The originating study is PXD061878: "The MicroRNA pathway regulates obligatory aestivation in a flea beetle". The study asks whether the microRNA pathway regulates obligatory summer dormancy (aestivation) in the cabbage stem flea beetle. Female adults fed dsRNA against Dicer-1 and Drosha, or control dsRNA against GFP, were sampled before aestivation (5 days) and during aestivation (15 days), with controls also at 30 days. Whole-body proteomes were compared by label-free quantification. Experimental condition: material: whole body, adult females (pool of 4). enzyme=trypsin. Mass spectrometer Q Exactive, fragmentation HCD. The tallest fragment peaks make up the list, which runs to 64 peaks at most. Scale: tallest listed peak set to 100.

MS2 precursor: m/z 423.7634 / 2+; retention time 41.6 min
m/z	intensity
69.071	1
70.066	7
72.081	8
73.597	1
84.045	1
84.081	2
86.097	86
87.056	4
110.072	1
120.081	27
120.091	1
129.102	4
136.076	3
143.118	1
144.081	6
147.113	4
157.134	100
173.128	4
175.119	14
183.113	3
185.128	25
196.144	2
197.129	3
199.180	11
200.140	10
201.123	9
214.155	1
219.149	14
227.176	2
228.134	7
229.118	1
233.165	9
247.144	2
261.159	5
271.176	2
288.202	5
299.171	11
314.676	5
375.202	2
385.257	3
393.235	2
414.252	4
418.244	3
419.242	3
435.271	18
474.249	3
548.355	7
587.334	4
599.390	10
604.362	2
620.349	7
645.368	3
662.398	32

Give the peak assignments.
175.119 (y1 +R), 288.202 (y2 +I), 435.271 (y3 +F), 548.355 (y4 +I), 662.398 (y5 +N), 185.128 (b2 +AI), 299.171 (b3 +N), 418.244 (y3-NH3), 645.368 (y5-NH3), 157.134 (a2), 271.176 (a3), 200.140 (internal IN-CO), 228.134 (internal IN), 233.165 (internal IF-CO), 261.159 (internal IF), 375.202 (internal NIF), 86.097 (immonium L/I), 87.056 (immonium N), 120.081 (immonium F)

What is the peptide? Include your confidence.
{"AINIFIR": 0.98}

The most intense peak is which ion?
It is a2 at m/z 157.134: the first 2 residues (AI), charge 1+, minus CO.

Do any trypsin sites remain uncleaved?
Missed cleavages: none.

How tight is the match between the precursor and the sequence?
Since the calculated m/z is 423.7634, the error works out to -0.1 ppm.